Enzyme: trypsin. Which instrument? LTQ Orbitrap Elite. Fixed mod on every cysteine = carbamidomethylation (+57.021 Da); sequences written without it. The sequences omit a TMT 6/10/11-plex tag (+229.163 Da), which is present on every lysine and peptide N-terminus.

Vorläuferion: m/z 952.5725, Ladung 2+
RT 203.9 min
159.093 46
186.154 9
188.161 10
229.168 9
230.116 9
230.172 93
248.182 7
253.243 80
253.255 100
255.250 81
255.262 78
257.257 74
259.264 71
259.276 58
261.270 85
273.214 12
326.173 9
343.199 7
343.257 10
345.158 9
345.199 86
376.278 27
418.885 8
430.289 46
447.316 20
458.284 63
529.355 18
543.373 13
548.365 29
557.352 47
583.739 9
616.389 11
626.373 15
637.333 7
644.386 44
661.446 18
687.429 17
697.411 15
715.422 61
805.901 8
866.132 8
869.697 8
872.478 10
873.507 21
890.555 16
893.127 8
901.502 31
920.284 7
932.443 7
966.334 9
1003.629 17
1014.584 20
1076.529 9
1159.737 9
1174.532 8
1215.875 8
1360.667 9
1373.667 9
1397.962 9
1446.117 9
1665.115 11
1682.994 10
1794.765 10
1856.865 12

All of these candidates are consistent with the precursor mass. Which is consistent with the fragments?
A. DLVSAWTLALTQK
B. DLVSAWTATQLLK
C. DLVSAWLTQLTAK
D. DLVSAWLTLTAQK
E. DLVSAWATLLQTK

Answer: C
The b and y ions that match come to 8 for A, 8 for B, 13 for C, 10 for D and 8 for E.

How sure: 99%
Ions assigned: 159.093 immonium W | 230.172 whole tag | 343.199 internal LTQ | 345.158 internal SAW | 345.199 b1 | 376.278 y1 | 430.289 a2 | 447.316 y2 | 458.284 b2 | 529.355 a3 | 548.365 y3 | 557.352 b3 | 616.389 a4 | 626.373 b4-H2O | 644.386 b4 | 661.446 y4 | 687.429 a5 | 697.411 b5-H2O | 715.422 b5 | 873.507 a6 | 890.555 y6 | 901.502 b6 | 1003.629 y7 | 1014.584 b7